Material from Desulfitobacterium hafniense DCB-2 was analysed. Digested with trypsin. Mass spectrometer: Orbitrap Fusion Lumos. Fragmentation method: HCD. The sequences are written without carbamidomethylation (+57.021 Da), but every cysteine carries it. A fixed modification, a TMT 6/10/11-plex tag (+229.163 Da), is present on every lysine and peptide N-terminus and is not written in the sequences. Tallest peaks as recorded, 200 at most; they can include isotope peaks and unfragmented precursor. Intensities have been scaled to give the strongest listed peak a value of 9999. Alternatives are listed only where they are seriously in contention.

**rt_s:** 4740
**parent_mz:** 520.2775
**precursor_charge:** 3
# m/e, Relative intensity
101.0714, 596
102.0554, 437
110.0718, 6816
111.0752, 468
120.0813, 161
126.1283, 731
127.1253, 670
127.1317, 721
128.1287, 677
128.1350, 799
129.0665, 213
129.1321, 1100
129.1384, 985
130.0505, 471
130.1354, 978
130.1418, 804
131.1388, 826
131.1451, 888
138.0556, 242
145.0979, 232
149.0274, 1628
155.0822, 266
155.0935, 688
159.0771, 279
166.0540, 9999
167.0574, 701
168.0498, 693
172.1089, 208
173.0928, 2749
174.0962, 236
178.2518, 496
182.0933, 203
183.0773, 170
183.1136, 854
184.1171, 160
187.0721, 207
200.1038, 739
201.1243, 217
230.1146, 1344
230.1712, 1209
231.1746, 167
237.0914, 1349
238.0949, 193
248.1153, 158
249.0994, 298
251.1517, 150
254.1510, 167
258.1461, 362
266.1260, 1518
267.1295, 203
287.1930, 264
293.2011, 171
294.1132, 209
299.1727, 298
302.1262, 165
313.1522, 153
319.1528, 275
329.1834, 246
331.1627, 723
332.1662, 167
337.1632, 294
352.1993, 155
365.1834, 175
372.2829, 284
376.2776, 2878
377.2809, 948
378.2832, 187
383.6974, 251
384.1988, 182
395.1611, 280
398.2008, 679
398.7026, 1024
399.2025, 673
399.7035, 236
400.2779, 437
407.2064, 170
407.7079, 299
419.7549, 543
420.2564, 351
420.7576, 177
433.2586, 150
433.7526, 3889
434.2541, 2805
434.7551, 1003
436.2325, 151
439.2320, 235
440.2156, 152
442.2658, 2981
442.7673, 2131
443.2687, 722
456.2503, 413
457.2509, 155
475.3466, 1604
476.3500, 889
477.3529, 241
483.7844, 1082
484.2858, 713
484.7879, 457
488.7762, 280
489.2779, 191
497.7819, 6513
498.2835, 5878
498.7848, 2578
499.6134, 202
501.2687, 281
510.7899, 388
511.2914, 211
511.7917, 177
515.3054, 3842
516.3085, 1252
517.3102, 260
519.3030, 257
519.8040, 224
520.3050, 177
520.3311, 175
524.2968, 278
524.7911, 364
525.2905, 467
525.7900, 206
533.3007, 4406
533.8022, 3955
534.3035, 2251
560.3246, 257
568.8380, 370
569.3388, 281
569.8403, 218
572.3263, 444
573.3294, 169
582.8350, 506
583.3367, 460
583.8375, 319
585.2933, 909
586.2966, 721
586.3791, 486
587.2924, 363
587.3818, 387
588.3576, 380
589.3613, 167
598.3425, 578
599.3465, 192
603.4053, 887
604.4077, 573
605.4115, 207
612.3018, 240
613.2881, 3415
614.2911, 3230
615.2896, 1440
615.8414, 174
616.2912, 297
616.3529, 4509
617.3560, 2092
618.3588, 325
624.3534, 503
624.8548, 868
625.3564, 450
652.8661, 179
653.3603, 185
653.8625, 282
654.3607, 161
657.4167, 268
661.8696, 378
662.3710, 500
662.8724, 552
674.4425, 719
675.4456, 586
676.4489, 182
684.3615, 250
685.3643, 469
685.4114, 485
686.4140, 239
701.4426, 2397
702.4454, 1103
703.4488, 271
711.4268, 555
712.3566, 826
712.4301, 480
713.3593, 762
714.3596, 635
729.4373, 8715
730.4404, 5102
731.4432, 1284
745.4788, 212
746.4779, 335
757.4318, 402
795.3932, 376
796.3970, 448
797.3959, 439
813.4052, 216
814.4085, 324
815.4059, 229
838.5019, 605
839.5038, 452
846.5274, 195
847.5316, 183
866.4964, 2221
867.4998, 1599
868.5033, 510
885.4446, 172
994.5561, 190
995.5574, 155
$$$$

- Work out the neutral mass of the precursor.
  1557.811 Da = 3 × (m/z − 1.00728).

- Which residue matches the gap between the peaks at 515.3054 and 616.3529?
  Delta = 101.0475; match: threonine (T) (residue mass 101.0477).

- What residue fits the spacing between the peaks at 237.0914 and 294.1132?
  gap=57.0218; residue=glycine (G); residue mass=57.0215

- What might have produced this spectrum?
  GLDTLHQAVTGAM[+15.9949] [secure]

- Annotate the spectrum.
  immonium Q (101.0714), y1-CH4SO (102.0554), immonium H (110.0718), immonium H 13C (111.0752), reporter (126.1283), reporter (127.1253), reporter (127.1317), reporter (128.1287), reporter (128.1350), GA internal (129.0665), reporter (129.1321), reporter (129.1384), reporter (130.1354), reporter (130.1418), reporter (131.1388), reporter (131.1451), TG internal (159.0771), y1 (166.0540), y1 13C (167.0574), QA-CO internal (172.1089), y2-CH4SO (173.0928), y2-CH4SO 13C (174.0962), VT-H2O internal (183.1136), VT-H2O internal 13C (184.1171), QA internal (200.1038), VT internal (201.1243), y3-CH4SO (230.1146), tag ion (230.1712), tag ion 13C (231.1746), y2 (237.0914), y2 13C (238.0949), LH internal (251.1517), VTG internal (258.1461), HQ internal (266.1260), HQ internal 13C (267.1295), b1 (287.1930), y3 (294.1132), QAV internal (299.1727), AVTG internal (329.1834), y4-CH4SO (331.1627), y4-CH4SO 13C (332.1662), HQA internal (337.1632), TLH internal (352.1993), a2 (372.2829), y4 (395.1611), b2 (400.2779), b6++ (433.7526), b6++ 13C (434.2541), b6++ 13C2 (434.7551), HQAV internal (436.2325), b7-H2O++ (488.7762), b7-H2O++ 13C (489.2779), b7++ (497.7819), b7++ 13C (498.2835), b7++ 13C2 (498.7848), y6-CH4SO (501.2687), b3 (515.3054), b3 13C (516.3085), b3 13C2 (517.3102), b8-H2O++ (524.2968), b8-NH3++ (524.7911), b8-NH3++ 13C (525.2905), b8-NH3++ 13C2 (525.7900), b8++ (533.3007), b8++ 13C (533.8022), b8++ 13C2 (534.3035), b9++ (582.8350), b9++ 13C (583.3367), b9++ 13C2 (583.8375), a4 (588.3576), a4 13C (589.3613), b4-H2O (598.3425), b4-H2O 13C (599.3465), b4 (616.3529), b4 13C (617.3560), b4 13C2 (618.3588), b10-H2O++ (624.3534), b11-H2O++ (652.8661), b11-NH3++ (653.3603), b11-NH3++ 13C (653.8625), b11-NH3++ 13C2 (654.3607), b11++ (661.8696), b11++ 13C (662.3710), b11++ 13C2 (662.8724), a5 (701.4426), a5 13C (702.4454), a5 13C2 (703.4488), b5-H2O (711.4268), b5-H2O 13C (712.4301), b5 (729.4373), b5 13C (730.4404), b5 13C2 (731.4432), a6 (838.5019), a6 13C (839.5038), b6 (866.4964), b6 13C (867.4998), b6 13C2 (868.5033), b7 (994.5561), b7 13C (995.5574)